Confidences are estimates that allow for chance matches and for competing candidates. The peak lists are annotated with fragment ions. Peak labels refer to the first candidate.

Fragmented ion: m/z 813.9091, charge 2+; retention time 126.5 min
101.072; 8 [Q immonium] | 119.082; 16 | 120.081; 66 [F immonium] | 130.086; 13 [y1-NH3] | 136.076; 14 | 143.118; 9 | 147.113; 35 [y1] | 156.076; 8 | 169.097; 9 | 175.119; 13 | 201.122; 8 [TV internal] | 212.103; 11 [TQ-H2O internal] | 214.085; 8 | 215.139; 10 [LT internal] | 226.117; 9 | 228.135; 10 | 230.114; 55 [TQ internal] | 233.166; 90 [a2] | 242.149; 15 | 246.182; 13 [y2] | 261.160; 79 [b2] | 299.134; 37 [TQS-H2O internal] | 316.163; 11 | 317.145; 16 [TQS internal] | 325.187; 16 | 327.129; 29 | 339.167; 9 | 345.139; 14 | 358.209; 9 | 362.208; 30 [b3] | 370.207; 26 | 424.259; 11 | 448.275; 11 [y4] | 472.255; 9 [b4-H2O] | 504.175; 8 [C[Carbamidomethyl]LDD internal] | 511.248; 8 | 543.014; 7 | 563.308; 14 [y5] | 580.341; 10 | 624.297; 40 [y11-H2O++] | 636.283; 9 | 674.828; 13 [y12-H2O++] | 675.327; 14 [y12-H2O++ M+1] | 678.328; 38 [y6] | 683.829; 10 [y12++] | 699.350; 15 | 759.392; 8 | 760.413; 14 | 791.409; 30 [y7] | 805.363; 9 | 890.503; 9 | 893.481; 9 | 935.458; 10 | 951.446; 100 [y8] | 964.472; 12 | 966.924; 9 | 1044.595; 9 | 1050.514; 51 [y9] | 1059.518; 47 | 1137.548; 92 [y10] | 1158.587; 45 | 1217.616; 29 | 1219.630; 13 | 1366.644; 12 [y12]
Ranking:
#1 FLTQSVC[Carbamidomethyl]LDDTTVK: 0.99
Mods: carbamidomethylation on C7 | Explained intensity: 64% | From protein: Ras-related protein Rab-5B (RAB5B, P61020) | Residues: 57-70 | Measured neutral mass: 1625.804 Da

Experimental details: In terms of species, the sample is from Homo sapiens. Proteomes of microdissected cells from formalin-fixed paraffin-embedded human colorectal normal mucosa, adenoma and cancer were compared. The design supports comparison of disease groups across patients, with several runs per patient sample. Dissociation method: HCD.